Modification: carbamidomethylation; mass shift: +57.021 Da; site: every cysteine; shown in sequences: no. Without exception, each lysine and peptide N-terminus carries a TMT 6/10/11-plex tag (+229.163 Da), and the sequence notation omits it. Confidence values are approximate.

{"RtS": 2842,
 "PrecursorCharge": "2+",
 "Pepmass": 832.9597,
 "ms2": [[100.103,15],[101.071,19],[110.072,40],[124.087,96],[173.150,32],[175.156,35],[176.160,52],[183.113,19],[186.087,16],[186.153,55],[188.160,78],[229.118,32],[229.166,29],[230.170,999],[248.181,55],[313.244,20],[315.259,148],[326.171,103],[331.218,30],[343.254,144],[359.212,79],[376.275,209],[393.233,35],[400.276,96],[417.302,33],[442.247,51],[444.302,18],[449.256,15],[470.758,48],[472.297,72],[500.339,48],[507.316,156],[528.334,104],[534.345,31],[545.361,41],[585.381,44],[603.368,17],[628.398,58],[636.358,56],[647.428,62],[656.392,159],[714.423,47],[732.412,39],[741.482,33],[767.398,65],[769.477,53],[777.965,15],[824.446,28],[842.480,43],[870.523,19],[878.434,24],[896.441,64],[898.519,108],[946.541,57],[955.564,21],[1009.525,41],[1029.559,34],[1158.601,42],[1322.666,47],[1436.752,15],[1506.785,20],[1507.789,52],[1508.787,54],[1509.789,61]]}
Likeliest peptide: IGQQIEMEMK
Estimated confidence: very high, 99%
Close rivals: -
Modified residues: only the fixed ones
Calculated monoisotopic mass: 1663.9043 Da
Matched intensity: 62%
Backbone bonds with an ion: 9 of 9
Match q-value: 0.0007
Organism: Mus musculus
Order not fixed by the main ion series: none
Annotated peaks: [(230.170, "tag ion"), (376.275, "y(1)"), (656.392, "b(4)"), (507.316, "y(2)"), (315.259, "a(1)"), (343.254, "b(1)"), (898.519, "b(6)"), (528.334, "b(3)"), (400.276, "b(2)"), (767.398, "y(4)"), (896.441, "y(5)"), (628.398, "a(4)"), (636.358, "y(3)"), (769.477, "b(5)"), (500.339, "a(3)"), (1322.666, "y(9)"), (1158.601, "b(8)"), (1009.525, "y(6)"), (1029.559, "b(7)"), (741.482, "a(5)"), (824.446, "precursor-NH3^2+"), (878.434, "y(5)-H2O"), (870.523, "a(6)"), (101.071, "imm. Q")]

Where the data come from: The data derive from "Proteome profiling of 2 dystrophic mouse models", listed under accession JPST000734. The sample under study is from Mus musculus. Enzyme used for proteolysis: trypsin. The instrument was Q Exactive, and the fragmentation method was HCD.